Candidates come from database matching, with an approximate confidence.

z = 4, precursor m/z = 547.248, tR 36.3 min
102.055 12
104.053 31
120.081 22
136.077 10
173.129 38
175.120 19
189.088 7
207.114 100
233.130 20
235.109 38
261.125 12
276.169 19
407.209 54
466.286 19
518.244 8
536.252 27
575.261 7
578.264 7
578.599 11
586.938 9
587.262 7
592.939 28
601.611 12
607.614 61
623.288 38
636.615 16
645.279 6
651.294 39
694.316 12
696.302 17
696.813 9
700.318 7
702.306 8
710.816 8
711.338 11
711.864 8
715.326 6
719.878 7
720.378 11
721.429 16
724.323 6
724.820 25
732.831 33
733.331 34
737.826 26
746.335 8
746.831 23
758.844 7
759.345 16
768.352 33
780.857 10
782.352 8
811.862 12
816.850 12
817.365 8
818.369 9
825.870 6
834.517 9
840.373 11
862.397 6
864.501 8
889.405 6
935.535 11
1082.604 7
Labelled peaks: no ion series assigned
Match: unknown
Measured neutral mass: 2184.963 Da

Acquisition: The sample: material: cells; genotype: wild type; treatment: electron donor: methanol; dose: 20 mM; medium: sulfate basal medium with cobalt and vitamin B12; time: mid-exponential phase. The digest was prepared with trypsin. For these measurements the instrument was Orbitrap Exploris 480 and fragmentation was done by HCD.